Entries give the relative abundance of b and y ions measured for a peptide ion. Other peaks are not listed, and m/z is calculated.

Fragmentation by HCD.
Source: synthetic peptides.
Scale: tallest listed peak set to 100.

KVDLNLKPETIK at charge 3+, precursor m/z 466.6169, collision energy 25
147.113 23 y1+
228.171 2 b2+
260.197 4 y2+
294.174 12 y5++
343.198 5 b3+
358.221 3 y6++
361.245 8 y3+
406.255 1 b7++
414.763 2 y7++
454.782 1 b8++
456.282 5 b4+
471.785 6 y8++
490.287 2 y4+
519.303 4 b9++
528.327 21 y9++
569.827 8 b10++
570.325 13 b5+
585.840 52 y10++
587.340 97 y5+
626.369 11 b11++
635.374 100 y11++
683.409 26 b6+
715.435 8 y6+
811.504 4 b7+
828.519 3 y7+
942.562 2 y8+
1037.599 1 b9+

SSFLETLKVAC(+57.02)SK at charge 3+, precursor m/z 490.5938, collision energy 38
147.113 25 y1+
175.071 41 b2+
234.145 39 y2+
322.140 3 b3+
346.692 12 y6++
394.175 51 y3+
403.234 7 y7++
453.750 25 b8++
453.758 25 y8++
465.213 88 y4+
518.279 34 y9++
564.281 100 y5+
574.821 39 y10++
648.355 13 y11++
691.871 4 y12++
692.376 85 y6+
778.398 2 b7+
805.460 34 y7+
906.493 44 b8+
906.508 44 y8+
1035.550 39 y9+
1148.634 6 y10+

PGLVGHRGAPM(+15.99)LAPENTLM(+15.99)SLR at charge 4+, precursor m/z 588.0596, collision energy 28
155.081 4 b2+
175.119 5 y1+
261.639 1 y4++
268.166 5 b3+
288.203 1 y2+
314.847 4 b10+++
318.181 8 y5++
363.859 61 b11+++
367.234 3 b4+
368.705 3 y6++
375.235 11 y3+
401.554 17 b12+++
423.241 8 b9++
425.233 9 b13+++
425.726 1 y7++
457.584 2 b14+++
522.270 56 y4+
538.612 2 b16+++
538.774 38 y9++
545.285 100 b11++
572.295 16 b17+++
574.292 2 y10++
601.827 82 b12++
635.354 26 y5+
637.345 76 b13++
736.402 12 y6+
750.393 22 b15++
751.393 7 y21+++
807.414 22 b16++
845.474 6 b9+
850.445 13 y7+
857.938 14 b17++
914.480 2 b18++
979.488 3 y8+
1076.541 37 y9+
1273.683 4 b13+

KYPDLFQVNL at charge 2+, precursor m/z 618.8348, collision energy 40
132.102 34 y1+
246.145 58 y2+
292.166 26 b2+
345.213 4 y3+
382.703 8 b6++
389.218 23 b3+
504.245 36 b4+
617.329 100 b5+
764.398 49 b6+
892.456 48 b7+
991.525 8 b8+

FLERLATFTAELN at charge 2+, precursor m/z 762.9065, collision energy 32
133.061 62 y1+
246.145 59 y2+
261.160 8 b2+
365.716 1 b6++
375.187 4 y3+
390.202 1 b3+
416.240 4 b7++
446.225 3 y4+
489.774 5 b8++
540.298 19 b9++
546.303 9 b4+
547.272 2 y5+
575.816 8 b10++
640.338 3 b11++
659.388 6 b5+
694.341 1 y6+
730.425 23 b6+
795.388 1 y7+
831.472 19 b7+
978.541 27 b8+
1079.588 23 b9+
1135.611 1 y10+
1150.625 33 b10+
1264.653 2 y11+
1279.668 100 b11+
1392.752 7 b12+

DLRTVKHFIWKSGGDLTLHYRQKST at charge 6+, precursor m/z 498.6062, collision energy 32
120.066 23 y1+
168.100 1 y3++
207.098 5 y2+
229.118 10 b2+
232.129 3 y4++
307.163 8 y7+++
335.193 3 y3+
344.858 5 y8+++
378.540 6 y9+++
385.219 7 b3+
391.711 15 y6++
416.235 5 y10+++
425.748 19 b7++
432.912 3 b10+++
454.577 2 y11+++
460.241 100 y7++
463.251 3 y4+
473.584 3 y12+++
475.610 4 b11+++
486.267 14 b4+
492.592 12 y13+++
499.283 89 b8++
504.621 6 b12+++
516.783 54 y8++
521.602 6 y14+++
542.635 14 b14+++
555.825 43 b9++
564.301 9 y15+++
567.307 49 y9++
580.978 61 b15+++
585.336 17 b5+
618.672 6 b16+++
619.352 13 y5+
623.849 14 y10++
626.327 9 y16+++
648.864 20 b10++
652.355 3 b17+++
664.022 2 y17+++
681.362 11 y11++
709.873 15 y12++
712.912 8 b11++
713.430 32 b6+
738.384 20 y13++
781.900 14 y14++
782.416 33 y6+
813.449 3 b14++
845.947 3 y15++
850.489 3 b7+
870.963 4 b15++
919.474 9 y7+
927.505 3 b16++
927.508 3 b23+++
997.558 2 b8+
1032.558 2 y8+
1110.642 2 b9+